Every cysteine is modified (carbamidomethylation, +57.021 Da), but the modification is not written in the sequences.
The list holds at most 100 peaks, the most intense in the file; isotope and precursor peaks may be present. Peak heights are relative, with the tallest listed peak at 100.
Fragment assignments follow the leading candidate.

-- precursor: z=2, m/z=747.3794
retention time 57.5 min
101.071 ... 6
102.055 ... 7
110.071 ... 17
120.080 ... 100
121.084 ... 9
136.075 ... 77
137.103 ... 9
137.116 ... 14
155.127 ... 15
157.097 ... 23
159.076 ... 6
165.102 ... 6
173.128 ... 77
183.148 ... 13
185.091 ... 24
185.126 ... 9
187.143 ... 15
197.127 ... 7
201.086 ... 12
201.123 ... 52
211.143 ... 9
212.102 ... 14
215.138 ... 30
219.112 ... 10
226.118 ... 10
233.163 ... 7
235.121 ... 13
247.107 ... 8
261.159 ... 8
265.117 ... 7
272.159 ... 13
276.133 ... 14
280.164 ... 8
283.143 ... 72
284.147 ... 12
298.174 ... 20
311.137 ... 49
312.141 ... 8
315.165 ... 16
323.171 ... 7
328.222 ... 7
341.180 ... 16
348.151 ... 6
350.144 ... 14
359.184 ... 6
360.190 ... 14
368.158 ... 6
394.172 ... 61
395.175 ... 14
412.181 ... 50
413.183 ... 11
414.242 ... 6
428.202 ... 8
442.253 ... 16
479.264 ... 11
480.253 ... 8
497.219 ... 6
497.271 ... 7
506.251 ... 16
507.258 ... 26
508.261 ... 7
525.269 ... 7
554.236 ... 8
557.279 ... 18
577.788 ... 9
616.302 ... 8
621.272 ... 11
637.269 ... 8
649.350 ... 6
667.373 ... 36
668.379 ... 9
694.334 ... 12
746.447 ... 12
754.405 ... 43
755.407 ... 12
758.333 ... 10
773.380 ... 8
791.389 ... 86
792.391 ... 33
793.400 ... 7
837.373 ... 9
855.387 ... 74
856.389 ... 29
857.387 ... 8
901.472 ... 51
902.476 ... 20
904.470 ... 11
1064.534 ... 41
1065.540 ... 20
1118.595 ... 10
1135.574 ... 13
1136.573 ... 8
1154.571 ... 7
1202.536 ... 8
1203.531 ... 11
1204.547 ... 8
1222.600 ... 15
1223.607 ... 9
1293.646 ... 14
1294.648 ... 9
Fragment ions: 185.126 -> y1, 667.373 -> y6, 754.405 -> y7, 901.472 -> y8, 1064.534 -> y9, 1135.574 -> y10, 1222.600 -> y11, 1293.646 -> y12, 201.123 -> b2, 272.159 -> b3, 341.180 -> b4-H2O, 173.128 -> a2, 280.164 -> internal SPL-H2O, 298.174 -> internal SPL, 120.080 -> F immonium, 136.075 -> Y immonium, 121.084 -> F immonium isotope, 668.379 -> y6 isotope, 755.407 -> y7 isotope, 902.476 -> y8 isotope, 1065.540 -> y9 isotope, 1136.573 -> y10 isotope, 1223.607 -> y11 isotope, 1294.648 -> y12 isotope
Best match: SIASAYFSPLTGNR(+10.01)
Conf.: 0.90
Modified residues: a heavy SILAC label on R14 | Theoretical neutral mass: 1492.7550 Da | Share of listed intensity explained: 36% | Cleavages seen: 8 of 13 | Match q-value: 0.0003 | Source protein: WD repeat-containing protein 76 (WDR76, Q9H967) | Residues the ladder does not order: S1-I2, P9-N13

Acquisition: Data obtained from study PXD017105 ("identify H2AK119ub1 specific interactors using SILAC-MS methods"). Species: Homo sapiens. Recorded for this sample: strain: HEK293T; material: nuclear extract pull-down; extract: mononucleosome pull-down, in-gel digest; bait: H2AK119ub1 mononucleosome and unmodified H2A mononucleosome mixed. Protein cleavage by trypsin. Fragmentation was carried out by HCD, with Q Exactive as the instrument.